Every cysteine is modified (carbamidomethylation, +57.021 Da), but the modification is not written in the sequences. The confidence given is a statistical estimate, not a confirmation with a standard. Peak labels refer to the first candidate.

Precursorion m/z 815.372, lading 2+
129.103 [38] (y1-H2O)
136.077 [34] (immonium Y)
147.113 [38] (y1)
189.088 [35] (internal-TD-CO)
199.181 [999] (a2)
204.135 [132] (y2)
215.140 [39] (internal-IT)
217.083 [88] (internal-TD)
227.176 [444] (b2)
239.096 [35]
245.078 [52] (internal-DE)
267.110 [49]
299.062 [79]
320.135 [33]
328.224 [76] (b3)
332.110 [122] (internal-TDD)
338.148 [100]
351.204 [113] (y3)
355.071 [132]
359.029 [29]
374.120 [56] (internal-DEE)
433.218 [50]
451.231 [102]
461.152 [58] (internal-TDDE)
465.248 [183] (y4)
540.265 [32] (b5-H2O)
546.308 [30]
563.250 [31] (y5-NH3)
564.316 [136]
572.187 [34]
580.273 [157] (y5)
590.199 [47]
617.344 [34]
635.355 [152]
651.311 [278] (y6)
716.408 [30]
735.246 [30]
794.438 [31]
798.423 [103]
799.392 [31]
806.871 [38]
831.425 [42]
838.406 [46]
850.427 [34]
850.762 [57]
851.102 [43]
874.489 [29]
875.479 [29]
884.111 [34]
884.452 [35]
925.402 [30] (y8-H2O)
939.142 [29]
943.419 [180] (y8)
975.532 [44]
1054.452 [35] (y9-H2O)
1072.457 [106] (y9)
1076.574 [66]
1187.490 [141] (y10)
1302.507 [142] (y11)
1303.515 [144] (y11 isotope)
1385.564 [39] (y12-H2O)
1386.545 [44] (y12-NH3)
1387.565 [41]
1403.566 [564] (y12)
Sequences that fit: {"LITDDEEYADNFGK": "almost certain, 99%"}
Modified residues: none | Bonds covered: 11 of 13 | Organism: Homo sapiens | Observed mass: 1628.729 Da | Order not shown by the fragments: E7-Y8

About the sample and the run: Species of origin: Homo sapiens. The data were collected using HCD fragmentation.